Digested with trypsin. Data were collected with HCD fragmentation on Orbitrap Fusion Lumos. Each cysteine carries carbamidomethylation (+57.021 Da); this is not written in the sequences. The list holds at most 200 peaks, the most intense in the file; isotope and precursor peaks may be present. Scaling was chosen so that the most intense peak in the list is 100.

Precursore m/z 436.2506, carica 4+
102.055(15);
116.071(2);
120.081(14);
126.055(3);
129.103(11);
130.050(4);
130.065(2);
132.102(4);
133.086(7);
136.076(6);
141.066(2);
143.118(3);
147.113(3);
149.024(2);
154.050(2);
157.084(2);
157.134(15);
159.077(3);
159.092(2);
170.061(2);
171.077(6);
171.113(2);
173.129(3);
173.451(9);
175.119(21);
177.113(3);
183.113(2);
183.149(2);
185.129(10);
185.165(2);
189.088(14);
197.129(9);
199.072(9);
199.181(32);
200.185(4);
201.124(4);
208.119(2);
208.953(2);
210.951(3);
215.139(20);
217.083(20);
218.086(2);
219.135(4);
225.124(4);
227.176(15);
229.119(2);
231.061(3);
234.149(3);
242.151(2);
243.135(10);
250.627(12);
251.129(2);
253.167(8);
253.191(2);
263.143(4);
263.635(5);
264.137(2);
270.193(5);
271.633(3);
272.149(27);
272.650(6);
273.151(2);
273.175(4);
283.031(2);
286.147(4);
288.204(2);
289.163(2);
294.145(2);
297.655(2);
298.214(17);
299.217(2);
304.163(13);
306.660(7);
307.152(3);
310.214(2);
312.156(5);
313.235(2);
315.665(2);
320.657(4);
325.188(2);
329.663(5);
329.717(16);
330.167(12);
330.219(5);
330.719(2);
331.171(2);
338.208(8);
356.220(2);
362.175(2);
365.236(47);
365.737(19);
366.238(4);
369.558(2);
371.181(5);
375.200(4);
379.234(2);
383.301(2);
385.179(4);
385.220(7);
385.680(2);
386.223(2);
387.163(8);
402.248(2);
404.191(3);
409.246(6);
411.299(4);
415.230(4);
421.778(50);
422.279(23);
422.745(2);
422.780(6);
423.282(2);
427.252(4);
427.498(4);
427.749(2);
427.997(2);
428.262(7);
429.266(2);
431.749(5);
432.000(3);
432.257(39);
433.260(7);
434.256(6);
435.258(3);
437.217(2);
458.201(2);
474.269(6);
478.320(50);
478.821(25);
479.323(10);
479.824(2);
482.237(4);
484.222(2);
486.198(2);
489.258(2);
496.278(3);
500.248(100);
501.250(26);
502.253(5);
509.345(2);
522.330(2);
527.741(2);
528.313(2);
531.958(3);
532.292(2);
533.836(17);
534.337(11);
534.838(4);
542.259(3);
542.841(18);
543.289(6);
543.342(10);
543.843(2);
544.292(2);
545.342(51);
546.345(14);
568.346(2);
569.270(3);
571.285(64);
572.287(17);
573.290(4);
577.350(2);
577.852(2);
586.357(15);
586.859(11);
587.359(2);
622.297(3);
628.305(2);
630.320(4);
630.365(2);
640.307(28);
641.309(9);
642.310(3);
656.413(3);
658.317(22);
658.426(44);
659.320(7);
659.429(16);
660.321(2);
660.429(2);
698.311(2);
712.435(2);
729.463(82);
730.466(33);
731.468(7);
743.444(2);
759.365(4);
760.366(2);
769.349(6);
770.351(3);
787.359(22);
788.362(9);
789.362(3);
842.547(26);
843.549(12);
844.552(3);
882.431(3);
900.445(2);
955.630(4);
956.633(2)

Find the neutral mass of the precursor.
Evaluating 4 × (m/z − 1.00728) gives 1740.973 Da.

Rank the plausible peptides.
1. LRDDASELLALLKER - almost certain, 99%

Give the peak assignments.
102.055 imm. E; 141.066 int(AS-H2O); 157.134 int(LA-CO); 159.077 int(AS); 175.119 y1; 185.129 int(LA); 189.088 int(SE-CO); 199.072 int(SE-H2O); 199.181 int(LL-CO); 200.185 int(LL-CO) M+1; 208.119 y3-NH3++; 215.139 int(EL-CO); 217.083 int(SE); 218.086 int(SE) M+1; 225.124 int(EL-H2O); 227.176 int(LL); 231.061 int(DD); 243.135 int(EL); 250.627 b4++; 251.129 b4++ M+1; 253.167 b2-NH3; 270.193 b2; 273.175 y4++; 286.147 b5++; 298.214 int(LLA); 299.217 int(LLA) M+1; 304.163 y2; 312.156 int(SEL-H2O); 320.657 b6-H2O++; 329.663 b6++; 329.717 y5++; 330.167 int(SEL); 330.219 y5++ M+1; 330.719 y5++ M+2; 331.171 int(SEL) M+1; 338.208 int(ELL-H2O); 356.220 int(ELL); 365.236 y6++; 365.737 y6++ M+1; 366.238 y6++ M+2; 385.179 b7-H2O++; 385.220 b3; 385.680 b7-H2O++ M+1; 386.223 b3 M+1; 387.163 int(RDD); 411.299 int(LLAL); 415.230 y3-NH3; 421.778 y7++; 422.279 y7++ M+1; 422.780 y7++ M+2; 423.282 y7++ M+3; 431.749 precursor-H2O++++; 432.000 precursor-NH3++++; 432.257 y3; 433.260 y3 M+1; 458.201 int(RDDA); 478.320 y8++; 478.821 y8++ M+1; 479.323 y8++ M+2; 479.824 y8++ M+3; 482.237 b4-H2O; 500.248 b4; 501.250 b4 M+1; 502.253 b4 M+2; 528.313 y4-NH3; 533.836 y9-H2O++; 534.337 y9-H2O++ M+1; 534.838 y9-H2O++ M+2; 542.841 y9++; 543.289 a5; 543.342 y9++ M+1; 543.843 y9++ M+2; 544.292 a5 M+1; 545.342 y4; 546.345 y4 M+1; 571.285 b5; 572.287 b5 M+1; 573.290 b5 M+2; 577.350 y10-H2O++; 577.852 y10-H2O++ M+1; 586.357 y10++; 586.859 y10++ M+1; 587.359 y10++ M+2; 630.320 a6; 640.307 b6-H2O; 641.309 b6-H2O M+1; 642.310 b6-H2O M+2; 658.317 b6; 658.426 y5; 659.320 b6 M+1; 659.429 y5 M+1; 660.321 b6 M+2; 660.429 y5 M+2; 712.435 y6-NH3; 729.463 y6; 730.466 y6 M+1; 731.468 y6 M+2; 759.365 a7; 760.366 a7 M+1; 769.349 b7-H2O; 770.351 b7-H2O M+1; 787.359 b7; 788.362 b7 M+1; 789.362 b7 M+2; 842.547 y7; 843.549 y7 M+1; 844.552 y7 M+2; 882.431 b8-H2O; 900.445 b8; 955.630 y8; 956.633 y8 M+1

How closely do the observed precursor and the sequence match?
With a calculated m/z of 436.2506, the error comes to -0.1 ppm.

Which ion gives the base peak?
That peak, m/z 500.248, is b4: the first 4 residues (LRDD), charge 1+.

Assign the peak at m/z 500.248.
m/z 500.248 is identified as b4, representing the first 4 residues (LRDD), charge 1+.